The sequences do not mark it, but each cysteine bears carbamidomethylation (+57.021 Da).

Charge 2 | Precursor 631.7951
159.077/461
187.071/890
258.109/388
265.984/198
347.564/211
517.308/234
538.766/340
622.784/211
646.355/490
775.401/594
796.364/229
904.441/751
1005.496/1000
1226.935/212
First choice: DAATEEEGGAGKK (99%)
Modified residues: none; Calculated monoisotopic mass: 1261.5786 Da; Precursor error: -2.4 ppm; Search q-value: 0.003; Protein's organism: Hypsibius exemplaris; Cleavage: one end was not made by the enzyme; Order not shown by the fragments: D1-A2, G8-K13
Labelled peaks:
a2	159.077
b2	187.071
b3	258.109
y6	517.308
y11++	538.766
y7	646.355
y8	775.401
y9	904.441
y10	1005.496

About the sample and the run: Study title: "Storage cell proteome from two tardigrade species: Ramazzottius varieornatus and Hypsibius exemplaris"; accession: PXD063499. The study's record names Ramazzottius varieornatus and Hypsibius exemplaris. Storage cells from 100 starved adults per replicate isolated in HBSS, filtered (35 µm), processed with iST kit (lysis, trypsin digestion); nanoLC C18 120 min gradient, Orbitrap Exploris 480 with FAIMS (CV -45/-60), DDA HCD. Experimental condition: material: storage cells; treatment: starved 48 h. Digest: trypsin. The instrument was Orbitrap Exploris 480, and the fragmentation method was HCD.